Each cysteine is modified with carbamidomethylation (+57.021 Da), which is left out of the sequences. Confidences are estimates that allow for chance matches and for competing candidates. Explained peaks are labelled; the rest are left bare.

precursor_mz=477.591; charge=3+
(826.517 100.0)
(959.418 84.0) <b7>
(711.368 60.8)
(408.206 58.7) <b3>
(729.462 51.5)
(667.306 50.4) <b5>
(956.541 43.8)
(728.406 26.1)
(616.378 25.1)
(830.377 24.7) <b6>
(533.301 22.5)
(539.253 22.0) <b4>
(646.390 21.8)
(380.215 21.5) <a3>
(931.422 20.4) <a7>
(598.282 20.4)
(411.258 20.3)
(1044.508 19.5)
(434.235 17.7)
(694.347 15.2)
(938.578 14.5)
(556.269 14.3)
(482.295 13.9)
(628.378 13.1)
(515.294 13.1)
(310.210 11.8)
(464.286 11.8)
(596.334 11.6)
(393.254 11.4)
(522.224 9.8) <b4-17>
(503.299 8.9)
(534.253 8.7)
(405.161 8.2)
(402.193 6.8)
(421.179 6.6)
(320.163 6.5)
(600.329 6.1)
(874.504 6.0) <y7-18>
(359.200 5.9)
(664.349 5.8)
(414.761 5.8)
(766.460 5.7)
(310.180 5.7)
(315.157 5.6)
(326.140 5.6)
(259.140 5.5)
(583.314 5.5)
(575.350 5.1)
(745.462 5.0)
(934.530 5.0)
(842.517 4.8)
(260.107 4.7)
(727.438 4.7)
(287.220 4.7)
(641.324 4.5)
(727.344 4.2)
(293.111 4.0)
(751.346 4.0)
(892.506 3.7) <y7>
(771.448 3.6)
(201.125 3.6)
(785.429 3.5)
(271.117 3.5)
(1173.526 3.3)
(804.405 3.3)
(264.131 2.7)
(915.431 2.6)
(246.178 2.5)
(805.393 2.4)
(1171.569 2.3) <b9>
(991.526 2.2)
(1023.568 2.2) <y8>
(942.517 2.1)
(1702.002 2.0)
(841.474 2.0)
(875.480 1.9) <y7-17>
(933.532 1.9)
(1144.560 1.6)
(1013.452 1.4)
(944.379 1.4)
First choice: RNHMQYEIVIK
Confidence: 98%
Lower-ranked matches: none
Monoisotopic mass: 1429.7500 Da
Explained intensity: 29%
Bond coverage: 6 of 10
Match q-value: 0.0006
Observed mass: 1429.751 Da

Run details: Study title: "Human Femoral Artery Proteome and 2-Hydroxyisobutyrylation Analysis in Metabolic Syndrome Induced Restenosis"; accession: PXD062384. organism=Homo sapiens. Digest: trypsin. Run on timsTOF Pro. The software merged each recognised isotope cluster into one peak at charge 1.